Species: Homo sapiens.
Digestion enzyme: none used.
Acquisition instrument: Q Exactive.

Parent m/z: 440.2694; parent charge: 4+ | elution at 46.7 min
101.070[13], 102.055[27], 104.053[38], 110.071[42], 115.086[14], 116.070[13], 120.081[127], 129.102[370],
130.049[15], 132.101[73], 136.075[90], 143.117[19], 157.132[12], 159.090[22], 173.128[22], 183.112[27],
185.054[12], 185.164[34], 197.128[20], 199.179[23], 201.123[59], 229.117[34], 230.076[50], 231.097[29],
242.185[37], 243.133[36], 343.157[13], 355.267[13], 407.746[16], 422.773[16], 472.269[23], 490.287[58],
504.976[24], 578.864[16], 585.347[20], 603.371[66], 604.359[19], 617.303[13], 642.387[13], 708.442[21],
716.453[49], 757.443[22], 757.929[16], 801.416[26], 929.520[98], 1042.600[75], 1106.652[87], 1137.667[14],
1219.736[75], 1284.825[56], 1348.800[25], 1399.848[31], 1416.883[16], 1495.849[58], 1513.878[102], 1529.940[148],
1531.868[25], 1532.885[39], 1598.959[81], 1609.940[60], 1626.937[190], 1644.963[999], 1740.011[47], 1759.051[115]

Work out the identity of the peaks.
132.101 -> y1 +L | 490.287 -> y4 +KTE | 603.371 -> y5 +L | 716.453 -> y6 +L | 422.773 -> y7 2+ +K | 708.442 -> y12 2+ | 1529.940 -> y13 +N | 1644.963 -> y14 +D | 229.117 -> b2 +LD | 343.157 -> b3 +N | 801.416 -> b7 | 1042.600 -> b9 +LK | 1626.937 -> b14 | 243.133 -> y2-H2O | 472.269 -> y4-H2O | 585.347 -> y5-H2O | 1137.667 -> b10-H2O | 1609.940 -> b14-NH3 | 201.123 -> a2 | 1598.959 -> a14 | 230.076 -> int DN | 231.097 -> int TE | 242.185 -> int LK | 355.267 -> int LKL | 102.055 -> E immonium | 104.053 -> M immonium

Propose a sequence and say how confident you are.
LDNMKKALKLLKTEL
Certainty: near certain, 99%
Could also be: none

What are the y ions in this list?
y1, y4, y5, y6, y7, y12, y13 and y14.

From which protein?
Anterior gradient protein 2 homolog (AGR2, O95994), residues 161 to 175.

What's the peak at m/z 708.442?
m/z: 708.442 | Ion: y12 2+ | Description: the last 12 residues (MKKALKLLKTEL), charge 2+